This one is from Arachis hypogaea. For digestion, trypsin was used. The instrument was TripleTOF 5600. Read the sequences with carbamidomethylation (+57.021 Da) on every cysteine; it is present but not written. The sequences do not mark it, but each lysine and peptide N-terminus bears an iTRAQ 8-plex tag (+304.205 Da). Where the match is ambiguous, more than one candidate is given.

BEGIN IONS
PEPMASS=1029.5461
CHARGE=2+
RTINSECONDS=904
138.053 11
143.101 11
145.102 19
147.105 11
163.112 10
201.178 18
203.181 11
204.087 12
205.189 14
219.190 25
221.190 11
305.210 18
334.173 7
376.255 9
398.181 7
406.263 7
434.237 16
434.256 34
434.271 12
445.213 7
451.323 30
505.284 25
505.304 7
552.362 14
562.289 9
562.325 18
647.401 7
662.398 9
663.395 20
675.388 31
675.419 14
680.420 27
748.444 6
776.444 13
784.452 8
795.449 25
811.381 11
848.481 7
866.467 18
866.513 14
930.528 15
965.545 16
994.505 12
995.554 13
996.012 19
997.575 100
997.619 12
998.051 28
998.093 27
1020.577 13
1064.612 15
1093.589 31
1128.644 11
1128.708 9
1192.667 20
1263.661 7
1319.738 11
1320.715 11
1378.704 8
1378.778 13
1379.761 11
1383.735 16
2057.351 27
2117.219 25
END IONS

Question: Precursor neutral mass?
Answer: Multiplying (m/z − 1.00728) by 2 gives a neutral mass of 2057.078 Da.

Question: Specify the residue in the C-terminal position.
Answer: Lysine (K).

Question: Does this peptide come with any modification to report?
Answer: Yes, list oxidation on M6.

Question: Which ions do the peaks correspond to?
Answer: 451.323 = y1, 552.362 = y2, 680.420 = y3, 795.449 = y4, 866.467 = y5, 965.545 = y6, 1064.612 = y7, 1383.735 = y10, 434.256 = b1, 505.284 = b2, 562.325 = b3, 675.388 = b4, 776.444 = b5, 994.505 = b7, 1093.589 = b8, 1192.667 = b9, 1263.661 = b10, 1378.704 = b11, 662.398 = y3-18, 663.395 = y3-17, 848.481 = y5-18, 1319.738 = y10-64, 1128.644 = b9-64, 406.263 = a1, 647.401 = a4, 748.444 = a5, 1020.577 = parent-18(2+), 305.210 = intact tag

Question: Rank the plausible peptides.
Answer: EAGITM[Oxidation]AVVADQTK 0.99

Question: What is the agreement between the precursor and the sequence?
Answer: The theoretical value, m/z 1029.5717, yields a relative error of -24.8 ppm.